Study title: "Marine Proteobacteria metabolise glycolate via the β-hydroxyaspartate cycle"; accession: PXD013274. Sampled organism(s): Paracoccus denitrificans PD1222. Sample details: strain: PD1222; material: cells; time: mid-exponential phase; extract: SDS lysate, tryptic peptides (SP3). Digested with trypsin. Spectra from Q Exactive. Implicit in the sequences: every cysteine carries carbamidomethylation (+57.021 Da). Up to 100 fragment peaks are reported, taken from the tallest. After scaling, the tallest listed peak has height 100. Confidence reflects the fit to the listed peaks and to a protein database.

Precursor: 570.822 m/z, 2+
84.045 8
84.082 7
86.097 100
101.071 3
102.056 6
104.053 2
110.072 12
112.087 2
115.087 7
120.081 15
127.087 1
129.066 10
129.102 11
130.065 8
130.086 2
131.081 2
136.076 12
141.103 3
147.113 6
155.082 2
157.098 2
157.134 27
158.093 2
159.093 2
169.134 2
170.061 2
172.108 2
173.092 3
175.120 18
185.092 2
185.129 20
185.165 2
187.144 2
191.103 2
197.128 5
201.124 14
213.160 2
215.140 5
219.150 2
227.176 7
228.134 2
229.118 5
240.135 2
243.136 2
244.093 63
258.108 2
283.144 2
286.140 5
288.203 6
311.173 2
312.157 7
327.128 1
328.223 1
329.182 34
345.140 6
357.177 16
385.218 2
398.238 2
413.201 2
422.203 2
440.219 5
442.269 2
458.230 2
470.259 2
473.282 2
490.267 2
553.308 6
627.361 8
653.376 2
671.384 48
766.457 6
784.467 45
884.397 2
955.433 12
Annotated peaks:
y1 +R	175.120
y2 +L	288.203
y4 +AN	473.282
y6 +TP	671.384
y7 +L	784.467
b2 +AG	129.066
b3 +D	244.093
b4 +I	357.177
b5 +L	470.259
y1-NH3	158.093
y3-NH3	385.218
y6-H2O	653.376
y7-H2O	766.457
a2	101.071
a4	329.182
a5	442.269
LT-CO internal	187.144
LT-H2O internal	197.128
DI-CO internal	201.124
LT internal	215.140
IL internal	227.176
NL internal	228.134
DI internal	229.118
GDI internal	286.140
ILT internal	328.223
immonium L/I	86.097
immonium R-NH3	112.087
Sequence: AGDILTPANLR (0.99)
Mods: none; Monoisotopic mass: 1139.6299 Da; Source protein: N-acetylneuraminate synthase (Pden_3556, A1B7Y2); Position in protein: 303-313; Species: Paracoccus denitrificans; Measured neutral mass: 1139.629 Da; Order not shown by the fragments: A1-G2, T6-P7, A8-N9